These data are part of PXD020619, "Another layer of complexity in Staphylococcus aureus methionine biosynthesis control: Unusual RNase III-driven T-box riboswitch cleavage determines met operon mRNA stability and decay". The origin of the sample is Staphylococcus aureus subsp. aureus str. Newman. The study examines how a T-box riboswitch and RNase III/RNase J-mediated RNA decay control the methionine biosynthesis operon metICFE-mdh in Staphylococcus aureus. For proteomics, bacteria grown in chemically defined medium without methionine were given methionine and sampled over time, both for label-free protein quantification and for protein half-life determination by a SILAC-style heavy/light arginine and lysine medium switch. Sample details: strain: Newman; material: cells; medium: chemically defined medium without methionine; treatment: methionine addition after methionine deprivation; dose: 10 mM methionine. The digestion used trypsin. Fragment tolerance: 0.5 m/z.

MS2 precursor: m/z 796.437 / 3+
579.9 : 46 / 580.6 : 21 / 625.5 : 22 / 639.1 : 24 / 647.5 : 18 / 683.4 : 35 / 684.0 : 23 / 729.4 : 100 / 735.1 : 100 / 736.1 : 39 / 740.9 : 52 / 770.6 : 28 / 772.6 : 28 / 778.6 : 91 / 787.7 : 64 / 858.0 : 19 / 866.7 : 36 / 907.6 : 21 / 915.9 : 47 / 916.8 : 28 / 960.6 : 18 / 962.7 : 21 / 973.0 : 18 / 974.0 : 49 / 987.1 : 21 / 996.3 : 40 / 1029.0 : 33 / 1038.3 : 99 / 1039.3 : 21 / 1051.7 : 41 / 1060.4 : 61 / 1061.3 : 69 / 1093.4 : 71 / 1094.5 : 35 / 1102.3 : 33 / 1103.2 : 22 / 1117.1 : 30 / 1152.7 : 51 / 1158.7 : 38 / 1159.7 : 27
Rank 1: ALQEDVK[Label:13C(6)15N(2)]DGEK[Label:13C(6)15N(2)]PVNLSK[Label:13C(6)15N(2)]DEIK[Label:13C(6)15N(2)]
How sure: 99%
Mods: a heavy SILAC label on K7, a heavy SILAC label on K11, a heavy SILAC label on K17 and a heavy SILAC label on K21
Theoretical neutral mass: 2386.2897 Da
Matched intensity: 57%
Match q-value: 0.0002
From protein: Lipoprotein (NWMN_0428, A0A0H3K722)
Species: Staphylococcus aureus
Neutral mass: 2386.289 Da
Labelled peaks:
579.9: y10++
580.6: b16+++
639.1: b6-NH3 or y11-H2O++
735.1: y6
736.1: y6 13C
740.9: y13++
770.6: b14++
866.7: y15++
915.9: y16++
974.0: y17++
987.1: b18-H2O++
996.3: b18++
1038.3: y18++
1060.4: b19++
1061.3: y9
1093.4: b10
1094.5: b10 13C
1102.3: y19++
1117.1: b20++
1158.7: y20++